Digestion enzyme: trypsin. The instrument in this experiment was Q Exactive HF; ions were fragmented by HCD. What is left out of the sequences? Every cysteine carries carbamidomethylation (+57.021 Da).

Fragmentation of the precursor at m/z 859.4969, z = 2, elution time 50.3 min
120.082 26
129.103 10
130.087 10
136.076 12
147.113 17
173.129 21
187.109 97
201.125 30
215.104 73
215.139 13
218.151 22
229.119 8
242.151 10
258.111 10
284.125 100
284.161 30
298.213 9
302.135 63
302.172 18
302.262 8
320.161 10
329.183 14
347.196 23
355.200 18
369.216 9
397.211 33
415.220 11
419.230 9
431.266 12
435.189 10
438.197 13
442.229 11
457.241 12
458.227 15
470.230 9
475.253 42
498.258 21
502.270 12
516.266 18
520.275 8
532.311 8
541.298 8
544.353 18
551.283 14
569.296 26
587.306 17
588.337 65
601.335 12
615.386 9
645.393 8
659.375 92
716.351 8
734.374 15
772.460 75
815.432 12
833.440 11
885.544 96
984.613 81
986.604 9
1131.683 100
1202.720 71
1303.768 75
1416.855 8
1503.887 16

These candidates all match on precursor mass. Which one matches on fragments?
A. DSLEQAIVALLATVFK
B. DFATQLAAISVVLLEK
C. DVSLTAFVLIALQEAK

C, i.e. DVSLTAFVLIALQEAK. Count of matched b and y ions: 1 for A, 2 for B and 21 for C.

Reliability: high
Identified fragments: 120.082 is F immonium | 129.103 is y1-H2O | 130.087 is y1-NH3 | 147.113 is y1 | 187.109 is a2 | 201.125 is y2-NH3 | 215.104 is b2 | 215.139 is LT internal | 218.151 is y2 | 242.151 is LQ internal | 258.111 is QE internal | 284.125 is b3-H2O | 284.161 is SLT-H2O internal | 298.213 is LIA internal | 302.135 is b3 | 302.172 is SLT internal | 320.161 is TAF internal | 329.183 is y3-H2O | 347.196 is y3 | 397.211 is b4-H2O | 415.220 is b4 | 419.230 is TAFV internal | 431.266 is AFVL internal | 442.229 is ALQE internal | 457.241 is y4-H2O | 458.227 is y4-NH3 | 475.253 is y4 | 498.258 is b5-H2O | 516.266 is b5 | 569.296 is b6-H2O | 587.306 is b6 | 588.337 is y5 | 659.375 is y6 | 734.374 is b7 | 772.460 is y7 | 815.432 is b8-H2O | 833.440 is b8 | 885.544 is y8 | 984.613 is y9 | 1131.683 is y10 | 1202.720 is y11 | 1303.768 is y12 | 1416.855 is y13 | 1503.887 is y14